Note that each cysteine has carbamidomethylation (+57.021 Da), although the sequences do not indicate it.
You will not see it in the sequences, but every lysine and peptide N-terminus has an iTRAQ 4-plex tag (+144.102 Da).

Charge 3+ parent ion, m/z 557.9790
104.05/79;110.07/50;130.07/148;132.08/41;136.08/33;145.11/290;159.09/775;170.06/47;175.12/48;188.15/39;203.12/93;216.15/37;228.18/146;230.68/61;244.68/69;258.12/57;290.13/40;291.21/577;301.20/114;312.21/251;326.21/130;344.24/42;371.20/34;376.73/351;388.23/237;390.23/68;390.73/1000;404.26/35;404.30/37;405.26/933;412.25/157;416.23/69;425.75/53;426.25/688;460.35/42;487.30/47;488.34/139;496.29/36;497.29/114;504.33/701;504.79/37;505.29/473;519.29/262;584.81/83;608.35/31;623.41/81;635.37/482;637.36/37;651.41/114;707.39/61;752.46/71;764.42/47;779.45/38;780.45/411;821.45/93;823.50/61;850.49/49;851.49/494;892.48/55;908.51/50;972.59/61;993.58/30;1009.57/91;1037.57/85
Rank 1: AKYEAWMVNK
Est. probability: 0.99
Other possibilities: none close
Modifications: only the fixed ones; Formula: C69[13C]9H122N17[15N]3O18S; Explained intensity: 74%; Bond coverage: 9 of 9; Species: Mus musculus; Observed mass: 1670.915 Da
Explained peaks: 104.05 [immonium M], 136.08 [immonium Y], 145.11 [whole tag], 159.09 [immonium W], 188.15 [a(1)], 216.15 [b(1)], 244.68 [b(2)^2+], 258.12 [int(AW)], 291.21 [y(1)], 326.21 [b(3)^2+], 388.23 [y(2)-NH3], 390.73 [b(4)^2+], 405.26 [y(2)], 426.25 [b(5)^2+], 460.35 [a(2)], 487.30 [y(3)-NH3], 488.34 [b(2)], 504.33 [y(3)], 519.29 [b(6)^2+], 584.81 [b(7)^2+], 623.41 [a(3)], 635.37 [y(4)], 651.41 [b(3)], 752.46 [a(4)], 780.45 [b(4)], 821.45 [y(5)], 823.50 [a(5)], 851.49 [b(5)], 892.48 [y(6)], 1009.57 [a(6)], 1037.57 [b(6)]

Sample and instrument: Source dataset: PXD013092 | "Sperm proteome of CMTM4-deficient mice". This one is from Mus musculus. Sample conditions: material: sperm; itraq mix: Cmtm4 knockout and wild type. Proteins were digested with trypsin. These spectra were measured on Q Exactive.